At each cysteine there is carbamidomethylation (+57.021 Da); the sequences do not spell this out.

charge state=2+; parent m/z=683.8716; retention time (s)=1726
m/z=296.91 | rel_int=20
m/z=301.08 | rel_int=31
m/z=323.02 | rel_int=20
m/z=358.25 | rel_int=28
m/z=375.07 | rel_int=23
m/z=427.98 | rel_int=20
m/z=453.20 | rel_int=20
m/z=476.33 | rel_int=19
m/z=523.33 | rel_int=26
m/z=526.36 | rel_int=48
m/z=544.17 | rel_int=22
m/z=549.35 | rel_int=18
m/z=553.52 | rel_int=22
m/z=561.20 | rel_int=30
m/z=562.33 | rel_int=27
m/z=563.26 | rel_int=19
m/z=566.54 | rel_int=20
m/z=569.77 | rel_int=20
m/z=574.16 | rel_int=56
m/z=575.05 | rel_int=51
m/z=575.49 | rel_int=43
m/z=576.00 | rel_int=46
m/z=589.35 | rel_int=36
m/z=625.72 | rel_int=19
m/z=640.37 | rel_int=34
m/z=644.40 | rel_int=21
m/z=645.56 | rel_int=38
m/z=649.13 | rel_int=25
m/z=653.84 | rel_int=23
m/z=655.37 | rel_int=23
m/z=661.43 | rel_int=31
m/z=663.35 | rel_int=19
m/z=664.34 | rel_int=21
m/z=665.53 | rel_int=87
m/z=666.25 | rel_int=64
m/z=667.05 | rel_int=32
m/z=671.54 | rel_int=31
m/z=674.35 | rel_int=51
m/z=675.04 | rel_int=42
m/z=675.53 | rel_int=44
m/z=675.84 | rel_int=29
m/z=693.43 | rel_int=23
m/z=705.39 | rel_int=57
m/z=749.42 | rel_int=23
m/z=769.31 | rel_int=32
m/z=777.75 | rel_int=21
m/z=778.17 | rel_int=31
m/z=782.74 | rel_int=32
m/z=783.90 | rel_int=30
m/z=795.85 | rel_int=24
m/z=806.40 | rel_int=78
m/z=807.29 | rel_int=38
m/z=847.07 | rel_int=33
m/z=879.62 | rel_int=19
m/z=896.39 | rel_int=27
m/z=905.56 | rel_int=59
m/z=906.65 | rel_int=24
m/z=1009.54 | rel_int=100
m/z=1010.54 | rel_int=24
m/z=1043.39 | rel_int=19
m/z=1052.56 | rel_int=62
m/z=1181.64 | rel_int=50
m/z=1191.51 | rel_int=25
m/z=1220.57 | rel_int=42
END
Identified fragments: y3 +PNK 358.25; y6 +SFL 705.39; y7 +T 806.40; y8 +V 905.56; y9 +F 1052.56; y10 +Q[Deamidated] 1181.64; y11²⁺ +K 655.37; b5 561.20; b7 +TS 749.42; b8 +F 896.39; b9 +L 1009.54; b11 +PN 1220.57; b6-H2O 644.40; y4-H2O or y8²⁺ 453.20; precursor-H2O²⁺ 675.04; y7 13C 807.29; y8 13C 906.65; b9 13C 1010.54
Match: GKQ[Deamidated]FVTSFLPNK (very high)
Modifications: deamidation on Q3; Elemental formula: C64H99N15O18; Theoretical neutral mass: 1365.7293 Da; Precursor error: -0.4 ppm; Matched intensity: 34%; Bond coverage: 10 of 11; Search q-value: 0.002; Order not fixed by the main ion series: P10-N11

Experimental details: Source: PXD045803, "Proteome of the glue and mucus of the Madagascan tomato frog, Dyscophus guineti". The sample material stems from Dyscophus guineti. The sample: time: adult. The proteins were cleaved with trypsin. The mass spectrometer used for acquisition was Q Exactive. Low-resolution MS/MS; allow 0.5 m/z on fragment masses.